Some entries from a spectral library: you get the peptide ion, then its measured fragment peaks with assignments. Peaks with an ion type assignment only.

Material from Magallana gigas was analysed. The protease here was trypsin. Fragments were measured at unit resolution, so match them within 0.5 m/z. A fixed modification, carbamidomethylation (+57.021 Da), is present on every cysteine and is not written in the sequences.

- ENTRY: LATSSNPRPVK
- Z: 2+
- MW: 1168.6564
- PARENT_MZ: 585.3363
185.2/4 b2
286.3/5 b3
343.3/11 y3
355.3/5 b4-H2O
442.7/10 y8^2+
484.5/17 y9-H2O^2+
493.5/100 y9^2+
499.2/5 y4
520.0/11 y10-H2O^2+
528.9/36 y10^2+
556.3/7 b6-H2O
574.2/10 b6
576.2/96 prec-H2O^2+
596.4/49 y5
597.4/11 y5 13C
693.5/4 y6-NH3
710.5/20 y6
711.5/6 y6 13C
797.5/19 y7
798.6/7 y7 13C
827.5/17 b8
828.5/8 b8 13C
867.5/3 y8-NH3
884.5/18 y8
885.5/8 y8 13C
968.6/4 y9-NH3
985.5/20 y9
986.5/8 y9 13C
1023.5/12 b10
1024.5/8 b10 13C
Probability: 0.99

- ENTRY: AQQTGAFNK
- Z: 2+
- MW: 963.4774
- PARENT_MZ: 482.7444
183.0/8 b2-NH3
200.1/23 b2
261.2/4 y2
328.2/6 b3
408.2/6 y3
411.3/2 b4-H2O
429.3/9 b4
430.2/2 b4 13C
473.9/100 prec-H2O^2+
536.2/13 y5
537.2/4 y5 13C
539.2/2 b6-H2O
540.2/2 b6-NH3
557.2/5 b6
637.3/25 y6
638.3/8 y6 13C
704.3/4 b7
747.4/5 y7-H2O
748.4/7 y7-NH3
749.3/2 y7-NH3 13C
765.4/66 y7
766.4/26 y7 13C
818.4/3 b8
Probability: 0.99

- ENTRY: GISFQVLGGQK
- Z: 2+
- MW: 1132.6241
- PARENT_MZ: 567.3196
301.2/4 y6^2+
332.3/14 y3
372.3/4 y4-NH3
387.3/12 b4-H2O
389.3/75 y4
390.4/11 y4 13C
405.4/4 b4
439.0/8 y8^2+
482.5/57 y9^2+
485.3/5 y5-NH3
502.4/45 y5
503.4/11 y5 13C
533.3/16 b5
534.3/5 b5 13C
558.6/100 prec-H2O^2+
584.5/4 y6-NH3
601.4/37 y6
602.4/12 y6 13C
614.4/10 b6-H2O
632.4/26 b6
633.4/6 b6 13C
712.5/5 y7-NH3
727.4/9 b7-H2O
729.5/40 y7
730.5/11 y7 13C
745.5/39 b7
746.5/15 b7 13C
802.5/10 b8
803.5/4 b8 13C
876.5/19 y8
877.6/7 y8 13C
946.6/6 y9-NH3
963.5/49 y9
964.5/21 y9 13C
987.5/18 b10
988.5/7 b10 13C
Probability: 0.99

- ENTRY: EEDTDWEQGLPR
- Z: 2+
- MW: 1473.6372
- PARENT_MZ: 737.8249
272.2/100 y2
442.4/55 y4
443.4/19 y4 13C
457.2/18 b4-H2O
570.5/49 y5
572.3/32 b5-H2O
699.4/58 y6
700.5/25 y6 13C
728.7/72 prec-H2O^2+
885.5/54 y7
886.5/25 y7 13C
905.4/18 b7
1000.5/32 y8
1072.5/36 b9-H2O
1185.5/68 b10-H2O
1203.5/68 b10
1204.5/32 b10 13C
1216.6/18 y10
Probability: 0.99